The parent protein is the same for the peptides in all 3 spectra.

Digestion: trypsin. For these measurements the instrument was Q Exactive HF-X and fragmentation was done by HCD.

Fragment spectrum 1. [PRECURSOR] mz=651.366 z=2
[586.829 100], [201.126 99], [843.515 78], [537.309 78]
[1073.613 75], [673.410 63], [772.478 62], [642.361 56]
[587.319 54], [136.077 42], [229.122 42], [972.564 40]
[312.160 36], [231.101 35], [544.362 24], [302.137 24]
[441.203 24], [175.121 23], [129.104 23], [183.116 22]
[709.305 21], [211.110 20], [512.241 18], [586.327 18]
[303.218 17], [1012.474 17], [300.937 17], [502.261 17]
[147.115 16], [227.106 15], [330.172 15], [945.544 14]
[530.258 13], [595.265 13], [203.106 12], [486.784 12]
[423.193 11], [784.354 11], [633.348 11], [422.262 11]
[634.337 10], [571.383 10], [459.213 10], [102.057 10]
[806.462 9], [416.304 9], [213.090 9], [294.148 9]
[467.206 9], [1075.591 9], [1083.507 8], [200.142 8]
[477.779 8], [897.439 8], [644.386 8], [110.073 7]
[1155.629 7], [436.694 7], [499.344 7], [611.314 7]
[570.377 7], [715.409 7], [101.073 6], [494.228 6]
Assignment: EVTEAVEQLRK (confidence 99%)
Ions assigned: a2 at 201.126, y7 at 843.515, y9^2 at 537.309, y9 at 1073.613, y5 at 673.410, y6 at 772.478, precursor-18^2 at 642.361, b2 at 229.122, y8 at 972.564, b3-18 at 312.160, internal-TE at 231.101, y4 at 544.362, internal-TEA at 302.137, b4-18 at 441.203, y1-18 at 129.104, b2-18 at 211.110, b5-18 at 512.241, y2 at 303.218, a5 at 502.261, y1 at 147.115, b3 at 330.172, b5 at 530.258, internal-TE-28 at 203.106, y8^2 at 486.784, y7^2 at 422.262, b4 at 459.213, a1 at 102.057, y3 at 416.304, internal-TE-18 at 213.090, y8-18^2 at 477.779, b6-18 at 611.314, imm(Q) at 101.073

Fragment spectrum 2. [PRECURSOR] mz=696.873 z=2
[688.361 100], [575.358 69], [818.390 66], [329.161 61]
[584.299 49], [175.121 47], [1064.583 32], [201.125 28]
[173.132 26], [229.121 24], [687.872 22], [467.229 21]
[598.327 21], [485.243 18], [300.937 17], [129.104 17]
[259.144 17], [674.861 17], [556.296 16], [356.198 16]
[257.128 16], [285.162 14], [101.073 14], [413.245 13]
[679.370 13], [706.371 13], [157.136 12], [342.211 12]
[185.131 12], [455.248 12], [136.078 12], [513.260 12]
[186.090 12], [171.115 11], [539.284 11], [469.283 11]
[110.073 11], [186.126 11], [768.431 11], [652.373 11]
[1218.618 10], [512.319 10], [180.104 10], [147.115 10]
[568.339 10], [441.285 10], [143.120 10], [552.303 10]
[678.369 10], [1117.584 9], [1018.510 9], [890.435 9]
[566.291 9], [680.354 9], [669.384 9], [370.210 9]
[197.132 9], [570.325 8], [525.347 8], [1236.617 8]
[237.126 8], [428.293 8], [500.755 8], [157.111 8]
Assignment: RGDQVFDVTVTR (confidence 99%)
Ions assigned: precursor-17^2 at 688.361, y5 at 575.358, b7 at 818.390, b3 at 329.161, y1 at 175.121, y9 at 1064.583, internal-VT at 201.125, internal-VT-28 at 173.132, precursor-18^2 at 687.872, y2-17 at 259.144, b5 at 556.296, imm(Q) at 101.073, b11 at 1218.618, b10 at 1117.584, b9 at 1018.510, b9-18^2 at 500.755, y1-18 at 157.111

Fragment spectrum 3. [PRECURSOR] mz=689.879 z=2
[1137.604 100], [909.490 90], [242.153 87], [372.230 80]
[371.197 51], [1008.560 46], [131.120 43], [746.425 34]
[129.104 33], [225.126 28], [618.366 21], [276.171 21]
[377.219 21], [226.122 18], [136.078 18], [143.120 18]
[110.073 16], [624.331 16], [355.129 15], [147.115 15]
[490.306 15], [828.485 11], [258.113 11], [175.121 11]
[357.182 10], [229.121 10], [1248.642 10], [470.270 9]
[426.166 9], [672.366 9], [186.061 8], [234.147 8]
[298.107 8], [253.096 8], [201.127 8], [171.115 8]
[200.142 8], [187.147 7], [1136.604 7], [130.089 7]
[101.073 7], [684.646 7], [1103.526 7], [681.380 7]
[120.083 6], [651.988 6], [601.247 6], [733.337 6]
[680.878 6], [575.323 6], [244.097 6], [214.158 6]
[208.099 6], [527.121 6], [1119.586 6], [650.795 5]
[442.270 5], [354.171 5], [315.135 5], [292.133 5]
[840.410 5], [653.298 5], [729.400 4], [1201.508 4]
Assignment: LQEVYQQLTTR (confidence 99%)
Ions assigned: y9 at 1137.604, y7 at 909.490, b2 at 242.153, b3 at 371.197, y8 at 1008.560, y6 at 746.425, b2-17 at 225.126, y5 at 618.366, y2 at 276.171, y3 at 377.219, imm(Y) at 136.078, y10-18^2 at 624.331, y4 at 490.306, internal-QE at 258.113, y1 at 175.121, internal-QEV at 357.182, internal-EV at 229.121, y10-17 at 1248.642, b4 at 470.270, internal-EV-28 at 201.127, imm(Q) at 101.073, precursor-18^2 iso1 at 681.380, precursor-18^2 at 680.878, a2 at 214.158, y9-18 at 1119.586, a4 at 442.270, b3-17 at 354.171, internal-YQ at 292.133, y6-17 at 729.400

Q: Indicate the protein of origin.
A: S41 family peptidase (RAK27_17835, A0AAW9JUJ5, Carnobacterium maltaromaticum).

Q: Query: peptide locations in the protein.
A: LQEVYQQLTTR (71-81), RGDQVFDVTVTR (197-208), EVTEAVEQLRK (242-252).

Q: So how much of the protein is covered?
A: Out of 494 residues, 34; that is 7%.